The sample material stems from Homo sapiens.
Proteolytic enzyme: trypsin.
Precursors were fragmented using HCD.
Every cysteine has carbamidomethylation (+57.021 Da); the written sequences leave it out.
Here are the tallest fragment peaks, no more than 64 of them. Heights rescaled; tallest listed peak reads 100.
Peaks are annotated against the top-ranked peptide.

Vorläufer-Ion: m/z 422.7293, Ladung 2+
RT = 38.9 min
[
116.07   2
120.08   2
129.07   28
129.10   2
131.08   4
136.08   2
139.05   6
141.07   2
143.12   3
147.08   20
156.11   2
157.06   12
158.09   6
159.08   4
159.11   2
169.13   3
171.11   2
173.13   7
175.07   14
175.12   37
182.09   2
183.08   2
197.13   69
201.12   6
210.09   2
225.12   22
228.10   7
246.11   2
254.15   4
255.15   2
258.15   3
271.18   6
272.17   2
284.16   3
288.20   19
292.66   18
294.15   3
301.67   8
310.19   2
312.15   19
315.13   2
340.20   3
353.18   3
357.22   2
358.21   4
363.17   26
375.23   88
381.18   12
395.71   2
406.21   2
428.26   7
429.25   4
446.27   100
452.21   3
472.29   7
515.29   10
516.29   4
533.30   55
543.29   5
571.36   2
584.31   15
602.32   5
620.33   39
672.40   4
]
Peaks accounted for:
mz,ion
175.12,y1 +R
288.20,y2 +L
375.23,y3 +S
446.27,y4 +A
533.30,y5 +S
620.33,y6 +S
225.12,b2 +[-17.0265]-QI
312.15,b3 +S
158.09,y1-NH3
271.18,y2-NH3
357.22,y3-H2O
358.21,y3-NH3
428.26,y4-H2O
429.25,y4-NH3
515.29,y5-H2O
258.15,y5-H2O++
602.32,y6-H2O
301.67,y6-H2O++
294.15,b3-H2O
381.18,b4-H2O
452.21,b5-H2O
197.13,a2
284.16,a3
131.08,internal-SA-CO
141.07,internal-SA-H2O
147.08,internal-SS-CO
157.06,internal-SS-H2O
159.08,internal-SA
173.13,internal-IS-CO
175.07,internal-SS
201.12,internal-IS
228.10,internal-SSA-H2O
246.11,internal-SSA
Proposed peptide: [-17.0265]-QISSASLR
ID confidence: 99%
Molecular formula: C35H61N11O13
Precursor mass error: -1.2 ppm
Matched intensity: 79%
Bond coverage: 6 of 7
From protein: Mitochondrial brown fat uncoupling protein 1 (UCP1, P25874)
Location: 85-92
Organism: Homo sapiens
Neutral mass: 843.444 Da
Order taken from the database: Q1-I2